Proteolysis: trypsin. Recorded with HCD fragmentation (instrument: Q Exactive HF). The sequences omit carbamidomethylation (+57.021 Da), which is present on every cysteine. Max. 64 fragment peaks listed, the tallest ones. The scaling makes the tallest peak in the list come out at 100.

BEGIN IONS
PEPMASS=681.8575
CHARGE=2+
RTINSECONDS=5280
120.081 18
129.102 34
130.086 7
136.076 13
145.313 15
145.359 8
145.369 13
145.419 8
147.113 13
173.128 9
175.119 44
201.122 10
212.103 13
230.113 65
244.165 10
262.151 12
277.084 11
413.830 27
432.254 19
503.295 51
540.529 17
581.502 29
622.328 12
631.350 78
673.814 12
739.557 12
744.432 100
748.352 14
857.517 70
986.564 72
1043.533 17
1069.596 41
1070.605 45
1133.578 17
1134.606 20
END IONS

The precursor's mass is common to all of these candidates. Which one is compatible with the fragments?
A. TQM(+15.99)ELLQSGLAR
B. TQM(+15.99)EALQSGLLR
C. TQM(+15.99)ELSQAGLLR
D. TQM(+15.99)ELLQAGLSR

(D)
Matching b and y ions: 8 for A, 5 for B, 6 for C and 10 for D.

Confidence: 0.99
Labelled peaks: internal LS-CO = 173.128, y1 = 175.119, internal LS = 201.122, b2-H2O = 212.103, b2 = 230.113, y2 = 262.151, internal M(+15.99)E = 277.084, y4 = 432.254, y5 = 503.295, y11-H2O++ = 622.328, y6 = 631.350, y7 = 744.432, y8 = 857.517, y9 = 986.564, y10-CH4SO = 1069.596, y10-CH4SO isotope = 1070.605, y10 = 1133.578